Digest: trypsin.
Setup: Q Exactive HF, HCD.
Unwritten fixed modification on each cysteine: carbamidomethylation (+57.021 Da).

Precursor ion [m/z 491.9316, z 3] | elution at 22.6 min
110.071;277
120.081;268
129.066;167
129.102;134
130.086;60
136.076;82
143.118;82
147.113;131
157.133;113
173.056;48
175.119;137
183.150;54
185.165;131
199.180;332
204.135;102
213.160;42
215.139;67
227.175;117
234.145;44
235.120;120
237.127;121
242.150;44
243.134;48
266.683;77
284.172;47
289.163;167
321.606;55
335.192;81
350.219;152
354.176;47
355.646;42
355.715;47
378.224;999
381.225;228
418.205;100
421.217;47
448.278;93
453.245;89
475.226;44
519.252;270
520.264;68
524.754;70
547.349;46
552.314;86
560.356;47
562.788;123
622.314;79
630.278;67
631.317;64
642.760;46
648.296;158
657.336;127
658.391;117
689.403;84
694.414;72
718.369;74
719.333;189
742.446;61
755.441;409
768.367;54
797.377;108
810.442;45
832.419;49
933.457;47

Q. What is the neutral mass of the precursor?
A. 1472.773 Da = 3 × (m/z − 1.00728).

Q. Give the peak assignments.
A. y1 at 147.113, y2 at 284.172, y3 at 381.225, y5 at 657.336, y9^2 at 562.788, y10^2 at 631.317, y10^3 at 421.217, b2 at 213.160, b3 at 350.219, b5 at 560.356, b6 at 689.403, y1-18 at 129.102, y1-17 at 130.086, y6-17 at 768.367, y10-18^2 at 622.314, a2 at 185.165, immonium H at 110.071, immonium F at 120.081

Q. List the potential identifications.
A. LVHPLEQFEPHK
Confidence in the match: 99%
Alternative assignments: none